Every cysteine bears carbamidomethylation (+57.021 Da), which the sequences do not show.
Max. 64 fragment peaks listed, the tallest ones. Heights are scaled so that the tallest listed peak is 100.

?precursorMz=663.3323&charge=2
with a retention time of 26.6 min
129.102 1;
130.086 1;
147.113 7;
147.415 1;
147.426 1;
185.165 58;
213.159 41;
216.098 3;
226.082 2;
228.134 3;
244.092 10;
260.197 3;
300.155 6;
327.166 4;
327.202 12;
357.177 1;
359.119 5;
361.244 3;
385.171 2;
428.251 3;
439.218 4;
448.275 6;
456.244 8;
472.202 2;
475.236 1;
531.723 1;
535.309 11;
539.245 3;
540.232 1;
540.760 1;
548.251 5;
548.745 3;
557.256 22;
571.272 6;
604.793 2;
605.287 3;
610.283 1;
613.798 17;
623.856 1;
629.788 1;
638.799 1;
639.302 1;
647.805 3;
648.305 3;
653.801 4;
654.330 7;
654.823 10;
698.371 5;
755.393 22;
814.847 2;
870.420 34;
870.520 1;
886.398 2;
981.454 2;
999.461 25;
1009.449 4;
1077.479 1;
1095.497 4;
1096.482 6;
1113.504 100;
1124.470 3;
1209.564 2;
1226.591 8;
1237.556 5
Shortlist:
1) VLNEDGYSSTIK: 0.99
Monoisotopic mass: 1324.6511 Da; Intensity explained: 90%; Backbone bonds with an ion: 11 of 11; Neutral mass: 1324.650 Da; Order taken from the database: none
Marked peaks: y1-H2O (129.102), y1-NH3 (130.086), y1 (147.113), a2 (185.165), b2 (213.159), int(NE-CO) (216.098), int(NE-H2O) (226.082), int(LN) (228.134), int(NE) (244.092), y2 (260.197), b3 (327.202), int(LNE) (357.177), int(NED) (359.119), y3 (361.244), a4 (428.251), b4-NH3 (439.218), y4 (448.275), b4 (456.244), int(LNED) (472.202), y5 (535.309), y10-H2O²⁺ (548.251), y10-NH3²⁺ (548.745), y10²⁺ (557.256), b5 (571.272), y11-H2O²⁺ (604.793), y11-NH3²⁺ (605.287), b6-H2O (610.283), y11²⁺ (613.798), parent-H2O²⁺ (654.330), parent-NH3²⁺ (654.823), y6 (698.371), y7 (755.393), y8 (870.420), y9-H2O (981.454), y9 (999.461), y10-H2O (1095.497), y10-NH3 (1096.482), y10 (1113.504), y11-NH3 (1209.564), y11 (1226.591)

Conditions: The data were collected using HCD fragmentation. The peptides are synthetic standards.